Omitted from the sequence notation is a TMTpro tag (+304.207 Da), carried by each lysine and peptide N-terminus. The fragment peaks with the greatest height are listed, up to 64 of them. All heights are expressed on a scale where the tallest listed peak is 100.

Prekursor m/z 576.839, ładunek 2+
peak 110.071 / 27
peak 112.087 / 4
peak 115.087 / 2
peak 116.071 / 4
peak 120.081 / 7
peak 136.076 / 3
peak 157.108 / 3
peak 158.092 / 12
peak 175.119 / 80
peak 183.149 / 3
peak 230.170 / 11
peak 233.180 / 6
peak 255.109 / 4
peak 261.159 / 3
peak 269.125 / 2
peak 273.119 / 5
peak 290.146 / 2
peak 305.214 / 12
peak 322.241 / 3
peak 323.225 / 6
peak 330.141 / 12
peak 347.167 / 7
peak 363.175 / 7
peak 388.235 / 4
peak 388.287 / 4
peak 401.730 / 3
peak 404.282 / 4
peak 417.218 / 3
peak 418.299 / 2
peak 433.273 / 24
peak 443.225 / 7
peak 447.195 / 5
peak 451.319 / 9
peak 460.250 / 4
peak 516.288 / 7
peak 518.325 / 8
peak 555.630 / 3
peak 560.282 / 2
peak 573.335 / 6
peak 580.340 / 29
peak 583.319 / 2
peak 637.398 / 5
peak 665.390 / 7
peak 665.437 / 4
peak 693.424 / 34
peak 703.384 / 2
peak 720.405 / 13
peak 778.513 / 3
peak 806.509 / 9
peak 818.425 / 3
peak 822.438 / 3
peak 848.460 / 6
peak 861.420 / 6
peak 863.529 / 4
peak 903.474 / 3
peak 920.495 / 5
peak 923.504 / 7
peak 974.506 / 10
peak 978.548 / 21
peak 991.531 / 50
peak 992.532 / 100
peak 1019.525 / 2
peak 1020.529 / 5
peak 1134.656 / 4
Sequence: QFLLGDR
Confidence in the match: 0.99
Theoretical neutral mass: 1151.6623 Da; Matched intensity: 46%; Bond coverage: 6 of 6; Neutral mass: 1151.663 Da
Matched peaks: immonium R-NH3 (112.087); immonium F (120.081); y1-H2O (157.108); y1-NH3 (158.092); y1 (175.119); FL internal (261.159); y2-NH3 (273.119); y2 (290.146); cleaved tag (305.214); y3-NH3 (330.141); y3 (347.167); b1 (433.273); y4-NH3 (443.225); y4 (460.250); y5 (573.335); b2 (580.340); b3 (693.424); y6 (720.405); a4 (778.513); b4 (806.509); b5 (863.529); b6 (978.548)

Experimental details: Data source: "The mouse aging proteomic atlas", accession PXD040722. The sample analysed here came from Mus musculus. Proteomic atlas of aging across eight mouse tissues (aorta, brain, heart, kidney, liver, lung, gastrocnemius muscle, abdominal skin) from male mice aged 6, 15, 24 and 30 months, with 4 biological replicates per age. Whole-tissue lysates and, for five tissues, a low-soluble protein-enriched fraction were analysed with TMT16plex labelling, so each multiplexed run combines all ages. Recorded for this sample: strain: C57BL/6J; genotype: wild type; mixed in run: ages 6, 15, 24 and 30 months. The peptides come from proteins digested with trypsin. Analysis was carried out on Orbitrap Fusion Lumos.